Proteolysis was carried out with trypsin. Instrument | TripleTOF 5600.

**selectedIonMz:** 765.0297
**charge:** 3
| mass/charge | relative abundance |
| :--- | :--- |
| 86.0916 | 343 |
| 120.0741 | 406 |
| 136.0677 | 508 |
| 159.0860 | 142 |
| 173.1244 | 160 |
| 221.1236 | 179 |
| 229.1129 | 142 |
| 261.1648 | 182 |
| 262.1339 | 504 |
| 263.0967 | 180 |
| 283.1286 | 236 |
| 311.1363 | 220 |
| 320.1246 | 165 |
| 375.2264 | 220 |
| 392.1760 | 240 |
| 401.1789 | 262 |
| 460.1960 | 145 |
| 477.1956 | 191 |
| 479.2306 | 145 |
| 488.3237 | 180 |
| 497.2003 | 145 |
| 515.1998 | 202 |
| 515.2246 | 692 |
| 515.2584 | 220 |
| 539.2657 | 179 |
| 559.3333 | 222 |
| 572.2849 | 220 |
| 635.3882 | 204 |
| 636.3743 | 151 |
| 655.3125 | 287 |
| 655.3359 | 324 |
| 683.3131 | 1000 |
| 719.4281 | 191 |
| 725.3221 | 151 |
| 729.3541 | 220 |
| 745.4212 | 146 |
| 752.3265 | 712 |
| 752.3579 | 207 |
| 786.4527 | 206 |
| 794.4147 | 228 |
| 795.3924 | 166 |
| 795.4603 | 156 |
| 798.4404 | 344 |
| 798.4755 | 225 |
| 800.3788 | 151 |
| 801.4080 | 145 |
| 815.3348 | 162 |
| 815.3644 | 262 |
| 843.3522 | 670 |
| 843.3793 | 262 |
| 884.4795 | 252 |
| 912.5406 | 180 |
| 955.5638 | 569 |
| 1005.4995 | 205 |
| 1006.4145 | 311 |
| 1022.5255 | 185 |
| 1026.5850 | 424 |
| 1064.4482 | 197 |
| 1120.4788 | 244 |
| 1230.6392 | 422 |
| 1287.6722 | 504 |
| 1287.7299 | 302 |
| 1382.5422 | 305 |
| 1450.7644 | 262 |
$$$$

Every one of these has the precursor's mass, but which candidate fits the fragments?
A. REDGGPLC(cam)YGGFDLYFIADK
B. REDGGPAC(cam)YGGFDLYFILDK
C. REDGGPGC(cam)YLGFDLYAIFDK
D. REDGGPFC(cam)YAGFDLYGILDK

Answer: B, REDGGPAC(cam)YGGFDLYFILDK. A count of matched b and y ions gives 2 for A, 11 for B, 2 for C and 4 for D.

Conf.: 99%
Assigned peaks:
320.1246	GFD internal
375.2264	y_3
401.1789	b_3
515.2246	b_5
635.3882	y_5
683.3131	b_7
798.4404	y_6
843.3522	b_8
1006.4145	b_9
1230.6392	y_10
1287.6722	y_11
1382.5422	b_13